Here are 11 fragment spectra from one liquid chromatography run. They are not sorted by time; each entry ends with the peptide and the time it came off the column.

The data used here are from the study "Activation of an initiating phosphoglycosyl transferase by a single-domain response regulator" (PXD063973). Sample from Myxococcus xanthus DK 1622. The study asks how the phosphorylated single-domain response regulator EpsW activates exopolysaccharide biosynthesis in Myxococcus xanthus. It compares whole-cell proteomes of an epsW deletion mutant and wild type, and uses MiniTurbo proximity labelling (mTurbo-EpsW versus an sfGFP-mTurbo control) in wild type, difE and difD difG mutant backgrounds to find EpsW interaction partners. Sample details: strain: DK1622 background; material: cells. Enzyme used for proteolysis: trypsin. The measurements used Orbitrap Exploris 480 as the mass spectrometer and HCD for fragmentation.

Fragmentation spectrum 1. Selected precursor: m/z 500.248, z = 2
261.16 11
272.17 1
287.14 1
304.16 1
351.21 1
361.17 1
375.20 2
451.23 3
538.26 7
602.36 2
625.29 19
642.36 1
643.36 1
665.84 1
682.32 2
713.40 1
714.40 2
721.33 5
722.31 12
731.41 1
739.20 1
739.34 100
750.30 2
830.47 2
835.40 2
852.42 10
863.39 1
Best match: FINSSFER (very strong, 99%)
Fragment annotation: 261.16 b2; 287.14 y2-NH3; 304.16 y2; 361.17 y6-H2O++; 375.20 b3; 451.23 y3; 538.26 y4; 625.29 y5; 721.33 y6-H2O; 722.31 y6-NH3; 739.34 y6; 835.40 y7-NH3; 852.42 y7
RT (min): 18.3

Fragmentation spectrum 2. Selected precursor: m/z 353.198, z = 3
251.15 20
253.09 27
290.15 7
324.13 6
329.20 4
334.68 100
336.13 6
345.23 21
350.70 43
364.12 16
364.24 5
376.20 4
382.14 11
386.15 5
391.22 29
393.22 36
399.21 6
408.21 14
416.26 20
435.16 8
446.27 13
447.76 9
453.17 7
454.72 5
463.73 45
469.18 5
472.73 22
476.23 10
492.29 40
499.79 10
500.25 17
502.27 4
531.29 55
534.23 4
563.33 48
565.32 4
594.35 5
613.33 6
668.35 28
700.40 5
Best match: YIIHDAVAR (very strong, 99%)
Fragment annotation: 324.13 internal-HDA; 334.68 y6++; 345.23 y3; 364.24 internal-IIH; 391.22 y7++; 416.26 y4; 447.76 y8++; 531.29 y5; 668.35 y6
RT (min): 14.8

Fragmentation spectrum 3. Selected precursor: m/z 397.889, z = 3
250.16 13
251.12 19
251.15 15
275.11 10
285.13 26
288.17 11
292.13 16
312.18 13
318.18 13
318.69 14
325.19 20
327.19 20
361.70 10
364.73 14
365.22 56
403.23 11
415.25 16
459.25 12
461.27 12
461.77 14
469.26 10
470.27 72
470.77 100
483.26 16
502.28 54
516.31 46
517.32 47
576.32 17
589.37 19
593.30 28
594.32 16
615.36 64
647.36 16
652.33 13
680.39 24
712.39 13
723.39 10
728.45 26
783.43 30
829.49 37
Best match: AYQTILHFAK (very strong, 99%)
Fragment annotation: 285.13 internal-HF; 292.13 internal-YQ; 364.73 y6++; 365.22 y3; 415.25 y7++; 469.26 internal-LHFA; 470.27 y8-H2O++; 470.77 y8-NH3++; 502.28 y4; 615.36 y5; 728.45 y6; 829.49 y7
RT (min): 22.6

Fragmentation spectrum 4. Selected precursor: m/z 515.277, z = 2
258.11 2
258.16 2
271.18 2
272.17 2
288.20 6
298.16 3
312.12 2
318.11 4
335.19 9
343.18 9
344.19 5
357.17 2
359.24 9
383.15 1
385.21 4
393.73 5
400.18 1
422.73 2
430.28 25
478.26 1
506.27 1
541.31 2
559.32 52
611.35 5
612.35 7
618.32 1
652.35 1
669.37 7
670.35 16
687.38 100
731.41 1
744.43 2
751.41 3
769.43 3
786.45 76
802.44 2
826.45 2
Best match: GWVQEAALR (very strong, 99%)
Fragment annotation: 258.11 internal-QE; 271.18 y2-NH3; 288.20 y2; 335.19 y6-H2O++; 343.18 b3; 344.19 y6++; 357.17 internal-VQE; 359.24 y3; 385.21 y7-NH3++; 393.73 y7++; 400.18 internal-QEAA; 430.28 y4; 478.26 y8-NH3++; 506.27 precursor-H2O++; 541.31 y5-H2O; 559.32 y5; 669.37 y6-H2O; 670.35 y6-NH3; 687.38 y6; 769.43 y7-NH3; 786.45 y7
RT (min): 21.9

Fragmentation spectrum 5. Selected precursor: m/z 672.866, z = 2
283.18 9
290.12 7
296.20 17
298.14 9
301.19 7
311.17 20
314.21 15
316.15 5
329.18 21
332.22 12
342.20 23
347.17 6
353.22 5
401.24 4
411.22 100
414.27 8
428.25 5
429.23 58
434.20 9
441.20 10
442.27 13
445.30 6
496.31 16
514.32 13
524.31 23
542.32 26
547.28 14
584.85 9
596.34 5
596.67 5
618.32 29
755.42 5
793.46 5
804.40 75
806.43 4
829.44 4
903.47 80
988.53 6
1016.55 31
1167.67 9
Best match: GASLIVWALSDGR (very strong, 99%)
Fragment annotation: 296.20 internal-SLI-H2O; 298.14 internal-LSD-H2O; 301.19 a4; 311.17 b4-H2O; 314.21 internal-SLI; 316.15 internal-LSD; 329.18 b4; 347.17 y3; 414.27 a5; 434.20 y4; 442.27 b5; 547.28 y5; 618.32 y6; 804.40 y7; 903.47 y8; 1016.55 y9
RT (min): 36.6

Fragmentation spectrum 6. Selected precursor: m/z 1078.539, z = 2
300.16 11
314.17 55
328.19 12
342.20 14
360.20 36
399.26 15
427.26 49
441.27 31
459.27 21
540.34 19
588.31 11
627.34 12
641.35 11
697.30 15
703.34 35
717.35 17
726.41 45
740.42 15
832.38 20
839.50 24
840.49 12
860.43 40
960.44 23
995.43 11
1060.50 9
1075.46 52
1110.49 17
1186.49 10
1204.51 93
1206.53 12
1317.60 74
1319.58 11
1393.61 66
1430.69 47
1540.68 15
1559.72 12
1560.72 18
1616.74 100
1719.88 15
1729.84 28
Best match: VVDLLGELLEDQDEEVQGR (very strong, 99%)
Fragment annotation: 300.16 internal-LGE; 314.17 b3; 328.19 internal-VDL; 342.20 internal-DLL; 360.20 y3; 399.26 a4; 427.26 b4; 441.27 internal-VDLL; 459.27 y4; 540.34 b5; 588.31 y5; 717.35 y6; 726.41 b7; 832.38 y7; 839.50 b8; 960.44 y8; 1075.46 y9; 1186.49 y10-H2O; 1204.51 y10; 1317.60 y11; 1430.69 y12; 1559.72 y13; 1560.72 y13 isotope; 1616.74 y14; 1729.84 y15
RT (min): 39.0

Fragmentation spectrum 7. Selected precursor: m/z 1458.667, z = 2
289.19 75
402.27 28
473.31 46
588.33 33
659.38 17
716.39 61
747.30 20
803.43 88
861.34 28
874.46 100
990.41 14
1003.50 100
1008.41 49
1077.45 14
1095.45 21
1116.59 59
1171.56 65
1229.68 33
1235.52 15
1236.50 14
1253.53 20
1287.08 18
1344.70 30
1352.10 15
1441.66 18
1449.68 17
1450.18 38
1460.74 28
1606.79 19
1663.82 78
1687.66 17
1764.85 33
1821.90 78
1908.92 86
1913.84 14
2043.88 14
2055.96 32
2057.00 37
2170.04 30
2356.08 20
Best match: ITEGC(+57.02)GENFSGTGFDDLLEASGADALAAK (very strong, 99%)
Fragment annotation: 289.19 y3; 402.27 y4; 473.31 y5; 588.33 y6; 659.38 y7; 716.39 y8; 747.30 b7; 803.43 y9; 861.34 b8; 874.46 y10; 990.41 b9-H2O; 1003.50 y11; 1008.41 b9; 1077.45 b10-H2O; 1095.45 b10; 1116.59 y12; 1229.68 y13; 1235.52 b12-H2O; 1236.50 b12-NH3; 1253.53 b12; 1287.08 y26++; 1344.70 y14; 1449.68 precursor-H2O++; 1450.18 precursor-H2O++ isotope; 1606.79 y16; 1663.82 y17; 1687.66 b16; 1764.85 y18; 1821.90 y19; 1908.92 y20; 1913.84 b18; 2055.96 y21; 2170.04 y22; 2356.08 y24
RT (min): 36.1

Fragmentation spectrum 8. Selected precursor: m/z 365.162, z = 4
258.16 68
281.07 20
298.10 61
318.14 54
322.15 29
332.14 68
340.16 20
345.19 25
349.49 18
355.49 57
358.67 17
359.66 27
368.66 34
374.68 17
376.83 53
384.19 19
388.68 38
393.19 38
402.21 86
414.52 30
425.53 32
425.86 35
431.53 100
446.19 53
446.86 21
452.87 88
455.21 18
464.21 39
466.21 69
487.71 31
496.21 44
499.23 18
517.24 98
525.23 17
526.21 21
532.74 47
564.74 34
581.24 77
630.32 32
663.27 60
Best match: TDLHC(+57.02)HLDGSM(+15.99)R (very strong, 99%)
Fragment annotation: 258.16 y2-CH4SO; 322.15 y2; 345.19 y3-CH4SO; 376.83 y9+++; 402.21 y4-CH4SO; 414.52 y10+++; 452.87 y11+++; 464.21 y8-CH4SO++; 466.21 y4; 487.71 b8-H2O++; 496.21 y8++; 517.24 y5-CH4SO; 525.23 b9++; 526.21 internal-DLHC(+57.02); 532.74 y9-CH4SO++; 564.74 y9++; 581.24 y5; 630.32 y6-CH4SO
RT (min): 10.2

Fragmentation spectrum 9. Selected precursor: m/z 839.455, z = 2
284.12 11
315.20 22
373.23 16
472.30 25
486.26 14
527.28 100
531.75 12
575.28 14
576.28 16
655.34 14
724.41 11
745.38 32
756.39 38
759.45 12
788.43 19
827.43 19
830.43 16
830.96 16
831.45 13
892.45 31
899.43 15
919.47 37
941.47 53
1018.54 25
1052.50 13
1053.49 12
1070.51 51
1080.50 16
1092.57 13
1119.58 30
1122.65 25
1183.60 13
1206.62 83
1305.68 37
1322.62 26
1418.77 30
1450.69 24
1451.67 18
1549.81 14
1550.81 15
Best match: KMLVSTVMSNIGLER (very strong, 99%)
Fragment annotation: 373.23 b3; 472.30 b4; 759.45 b7; 788.43 y7; 919.47 y8; 1018.54 y9; 1119.58 y10; 1206.62 y11; 1305.68 y12; 1418.77 y13; 1549.81 y14; 1550.81 y14 isotope
Likely also present: VTGLDVNMSYAANLENATQPDAPK/3 at m/z 840.41, with 315.20 y3; 486.26 b5; 527.28 y5; 655.34 y6; 756.39 y7; 827.43 y8; 941.47 y9; 1070.51 y10; 1080.50 b10; 1183.60 y11
RT (min): 29.7

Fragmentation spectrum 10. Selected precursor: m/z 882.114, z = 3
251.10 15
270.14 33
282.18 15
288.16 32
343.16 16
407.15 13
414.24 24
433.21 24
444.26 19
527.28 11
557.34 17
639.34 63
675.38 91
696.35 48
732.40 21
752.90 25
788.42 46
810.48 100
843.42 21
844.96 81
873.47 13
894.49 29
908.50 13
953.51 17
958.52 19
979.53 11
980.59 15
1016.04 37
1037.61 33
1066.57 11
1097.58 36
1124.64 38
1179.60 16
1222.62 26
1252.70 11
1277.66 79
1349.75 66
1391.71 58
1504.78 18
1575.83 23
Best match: SLSYYDQVIAINPNSANTYLNKR (very strong, 99%)
Fragment annotation: 251.10 internal-SY; 270.14 b3-H2O; 288.16 b3; 343.16 internal-DQV; 407.15 internal-YDQ; 433.21 b4-H2O; 639.34 y11++; 696.35 y12++; 752.90 y13++; 788.42 y14++; 844.96 y15++; 894.49 y16++; 908.50 y7; 958.52 y17++; 979.53 y8; 1016.04 y18++; 1066.57 y9; 1097.58 y19++; 1222.62 y21++; 1277.66 y11; 1391.71 y12; 1504.78 y13; 1575.83 y14
RT (min): 29.2

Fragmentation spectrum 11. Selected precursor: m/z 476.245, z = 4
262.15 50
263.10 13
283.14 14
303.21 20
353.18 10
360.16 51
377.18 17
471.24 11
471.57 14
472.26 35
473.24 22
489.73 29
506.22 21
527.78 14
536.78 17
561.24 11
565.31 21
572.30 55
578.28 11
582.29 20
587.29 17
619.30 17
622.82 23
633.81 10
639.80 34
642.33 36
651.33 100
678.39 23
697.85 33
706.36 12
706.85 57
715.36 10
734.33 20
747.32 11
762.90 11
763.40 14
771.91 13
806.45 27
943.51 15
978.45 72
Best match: MVELQGTAEHQLFDRK (very strong, 99%)
Fragment annotation: 263.10 internal-FD; 303.21 y2; 360.16 b3; 472.26 y7++; 473.24 b4; 527.78 y8-H2O++; 536.78 y8++; 565.31 y4; 572.30 y9++; 622.82 y10++; 642.33 y11-H2O++; 651.33 y11++; 678.39 y5; 706.36 y12-H2O++; 706.85 y12-NH3++; 715.36 y12++; 762.90 y13-H2O++; 763.40 y13-NH3++; 771.91 y13++; 806.45 y6; 943.51 y7
RT (min): 21.2